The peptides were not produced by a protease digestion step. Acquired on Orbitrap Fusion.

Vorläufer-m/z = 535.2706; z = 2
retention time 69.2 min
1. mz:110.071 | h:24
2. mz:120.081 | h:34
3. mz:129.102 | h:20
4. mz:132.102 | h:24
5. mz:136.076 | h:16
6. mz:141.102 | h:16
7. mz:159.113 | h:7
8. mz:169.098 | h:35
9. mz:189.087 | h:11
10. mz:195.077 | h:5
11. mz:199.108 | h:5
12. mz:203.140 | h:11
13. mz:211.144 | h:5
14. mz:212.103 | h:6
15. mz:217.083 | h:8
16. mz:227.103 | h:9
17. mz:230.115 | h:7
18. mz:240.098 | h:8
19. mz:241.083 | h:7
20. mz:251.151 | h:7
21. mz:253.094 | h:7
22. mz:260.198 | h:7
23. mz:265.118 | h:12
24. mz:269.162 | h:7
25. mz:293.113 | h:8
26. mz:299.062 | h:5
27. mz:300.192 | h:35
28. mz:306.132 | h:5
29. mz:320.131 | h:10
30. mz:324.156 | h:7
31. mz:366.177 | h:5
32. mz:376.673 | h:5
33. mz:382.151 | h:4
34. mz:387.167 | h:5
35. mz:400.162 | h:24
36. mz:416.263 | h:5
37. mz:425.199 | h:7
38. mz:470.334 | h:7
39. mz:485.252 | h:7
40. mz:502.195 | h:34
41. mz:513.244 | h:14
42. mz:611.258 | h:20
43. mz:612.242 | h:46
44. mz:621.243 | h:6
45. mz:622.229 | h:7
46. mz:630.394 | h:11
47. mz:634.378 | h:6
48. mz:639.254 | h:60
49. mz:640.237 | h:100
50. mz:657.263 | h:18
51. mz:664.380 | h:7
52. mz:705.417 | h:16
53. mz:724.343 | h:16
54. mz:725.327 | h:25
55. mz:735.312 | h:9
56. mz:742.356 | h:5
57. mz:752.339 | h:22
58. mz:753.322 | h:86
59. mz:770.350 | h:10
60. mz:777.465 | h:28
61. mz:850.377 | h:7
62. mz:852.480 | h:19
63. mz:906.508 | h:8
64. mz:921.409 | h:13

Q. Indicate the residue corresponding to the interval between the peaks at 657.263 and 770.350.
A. Between the peaks lies a gap of 113.087, matching leucine or isoleucine (L/I), for which the residue mass is 113.084.

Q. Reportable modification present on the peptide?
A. No.

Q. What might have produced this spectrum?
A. QEFDHLPAL
Probability: 0.99

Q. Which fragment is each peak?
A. 110.071 (imm(H)), 120.081 (imm(F)), 132.102 (y1+), 141.102 (int. PA-CO), 169.098 (int. PA), 203.140 (y2+), 211.144 (int. LP), 230.115 (a2+), 240.098 (b2-H2O+), 241.083 (b2-NH3+), 251.151 (int. HL), 253.094 (int. DH), 300.192 (y3+), 320.131 (b5-H2O++), 366.177 (int. DHL), 376.673 (b6-H2O++), 387.167 (b3-H2O+), 400.162 (int. FDH), 425.199 (b7-H2O++), 502.195 (b4-H2O+), 513.244 (int. FDHL), 639.254 (b5-H2O+), 640.237 (b5-NH3+), 657.263 (b5+), 742.356 (a6+), 752.339 (b6-H2O+), 753.322 (b6-NH3+), 770.350 (b6+), 850.377 (b7-NH3+), 921.409 (b8-NH3+)